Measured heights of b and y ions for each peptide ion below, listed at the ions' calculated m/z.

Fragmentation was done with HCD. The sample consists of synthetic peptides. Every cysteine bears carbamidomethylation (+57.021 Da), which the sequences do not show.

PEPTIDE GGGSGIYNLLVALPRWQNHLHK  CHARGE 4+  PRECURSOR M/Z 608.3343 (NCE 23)
172.072 10 b(3)
259.104 20 b(4)
429.209 20 b(6)
500.285 10 y(12)^3
537.979 20 y(13)^3
608.328 999 y(9)^2
613.688 10 y(15)^3
664.870 30 y(10)^2
668.043 110 y(16)^3
700.389 130 y(11)^2
705.737 20 y(17)^3
724.745 40 y(18)^3
749.923 190 y(12)^2
753.755 30 y(19)^3
772.762 10 y(20)^3
806.465 100 y(13)^2
819.400 30 b(9)
863.007 30 y(14)^2
920.029 20 y(15)^2
932.484 10 b(10)
1001.560 20 y(16)^2

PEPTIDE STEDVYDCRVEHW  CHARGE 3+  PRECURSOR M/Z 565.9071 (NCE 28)
189.087 410 b(2)
205.097 220 y(1)
318.130 20 b(3)
342.156 160 y(2)
433.157 70 b(4)
443.703 330 y(6)^2
471.199 30 y(3)
501.217 120 y(7)^2
532.225 20 b(5)
570.267 10 y(4)
582.748 470 y(8)^2
632.282 320 y(9)^2
689.796 629 y(10)^2
726.368 10 y(5)
746.312 60 b(12)^2
754.317 999 y(11)^2
804.841 70 y(12)^2
886.399 50 y(6)
1001.426 50 y(7)
1164.489 40 y(8)

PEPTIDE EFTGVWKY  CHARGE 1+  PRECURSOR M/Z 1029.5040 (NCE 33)
182.081 25 y(1)
277.118 300 b(2)
310.176 999 y(2)
378.166 175 b(3)
435.187 662 b(4)
496.255 899 y(3)
534.256 687 b(5)
595.324 62 y(4)
720.335 325 b(6)
753.393 175 y(6)
848.430 125 b(7)
900.461 75 y(7)

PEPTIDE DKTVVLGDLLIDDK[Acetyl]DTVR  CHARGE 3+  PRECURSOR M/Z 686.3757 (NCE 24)
175.119 60 y(1)
244.129 20 b(2)
274.187 10 y(2)
330.687 10 y(5)^2
375.235 50 y(3)
388.201 30 y(6)^2
414.727 40 b(8)^2
444.245 30 b(4)
445.714 90 y(7)^2
471.269 110 b(9)^2
490.262 140 y(4)
502.256 290 y(8)^2
527.811 90 b(10)^2
543.314 80 b(5)
558.798 70 y(9)^2
641.866 10 b(12)^2
656.398 90 b(6)
660.367 100 y(5)
701.365 30 y(12)^2
713.419 10 b(7)
757.907 30 y(13)^2
775.394 230 y(6)
828.446 240 b(8)
890.421 999 y(7)
892.470 10 b(16)^2
941.530 490 b(9)
1003.505 609 y(8)
1054.614 519 b(10)
1116.589 110 y(9)
1167.698 50 b(11)
1282.725 20 b(12)

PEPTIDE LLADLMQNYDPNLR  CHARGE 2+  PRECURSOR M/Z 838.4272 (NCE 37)
175.119 150 y(1)
227.175 190 b(2)
288.203 30 y(2)
298.213 20 b(3)
413.239 90 b(4)
499.299 999 y(4)
614.326 40 y(5)
777.389 40 y(6)
891.432 90 y(7)
1019.490 120 y(8)
1150.531 110 y(9)
1263.615 50 y(10)
1378.642 30 y(11)
1449.679 50 y(12)

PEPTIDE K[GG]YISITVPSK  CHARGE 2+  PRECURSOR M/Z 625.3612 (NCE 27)
147.113 60 y(1)
234.145 40 y(2)
331.198 999 y(3)
406.208 180 b(2)
430.266 80 y(4)
519.293 280 b(3)
531.314 110 y(5)
606.325 50 b(4)
644.398 70 y(6)
719.409 100 b(5)
731.430 410 y(7)
820.456 60 b(6)
844.514 500 y(8)
919.525 370 b(7)
1007.577 120 y(9)
1103.609 20 b(9)

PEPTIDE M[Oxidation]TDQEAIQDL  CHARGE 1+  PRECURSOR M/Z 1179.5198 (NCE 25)
249.090 30 b(2)
364.117 40 b(3)
375.187 60 y(3)
488.271 30 y(4)
492.176 140 b(4)
559.309 40 y(5)
621.218 430 b(5)
688.351 70 y(6)
692.256 749 b(6)
805.340 999 b(7)
816.410 70 y(7)
931.437 30 y(8)
933.398 370 b(8)
1048.425 330 b(9)

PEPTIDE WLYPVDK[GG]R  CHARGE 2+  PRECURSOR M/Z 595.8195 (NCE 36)
175.119 200 y(1)
300.171 310 b(2)
364.706 200 y(5)^2
417.257 659 y(2)
532.284 120 y(3)
631.352 130 y(4)
728.405 999 y(5)
891.468 679 y(6)
1004.552 140 y(7)

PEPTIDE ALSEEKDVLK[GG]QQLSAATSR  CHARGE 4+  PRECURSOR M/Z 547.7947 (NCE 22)
185.128 220 b(2)
217.622 20 y(4)^2
253.140 30 y(5)^2
262.151 20 y(2)
272.160 30 b(3)
296.656 40 y(6)^2
353.198 10 y(7)^2
363.199 120 y(3)
417.227 20 y(8)^2
434.236 220 y(4)
436.722 20 b(8)^2
481.257 40 y(9)^2
493.264 20 b(9)^2
495.263 20 b(12)^3
505.273 280 y(5)
530.246 10 b(5)
532.958 50 b(13)^3
553.644 20 y(14)^3
561.969 50 b(14)^3
592.305 579 y(6)
602.326 160 y(10)^2
614.333 20 b(10)^2
639.673 20 y(16)^3
643.009 20 b(17)^3
658.341 20 b(6)
658.868 80 y(11)^2
668.683 999 y(17)^3
705.389 110 y(7)
706.378 100 y(18)^3
742.391 120 b(12)^2
765.915 20 y(13)^2
773.368 50 b(7)
798.933 40 b(13)^2
833.448 60 y(8)
842.449 40 b(14)^2
872.436 110 b(8)
877.968 30 b(15)^2
961.506 20 y(9)
985.520 60 b(9)
1002.521 10 y(17)^2

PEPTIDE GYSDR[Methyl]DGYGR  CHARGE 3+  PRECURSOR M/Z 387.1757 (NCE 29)
175.119 40 y(1)
221.092 40 b(2)
232.140 20 y(2)
369.188 140 y(6)^2
395.204 10 y(3)
426.702 60 y(7)^2
452.225 200 y(4)
470.218 999 y(8)^2
551.749 10 y(9)^2
567.252 70 y(5)
765.316 20 b(7)

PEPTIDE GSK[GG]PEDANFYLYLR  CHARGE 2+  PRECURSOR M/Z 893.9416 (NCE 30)
175.119 40 y(1)
288.203 30 y(2)
387.199 430 b(3)
451.266 70 y(3)
564.350 50 y(4)
700.846 120 y(11)^2
727.414 70 y(5)
821.915 160 y(12)^2
874.482 60 y(6)
988.525 80 y(7)
1059.562 150 y(8)
1174.589 110 y(9)
1303.632 70 y(10)
1400.684 999 y(11)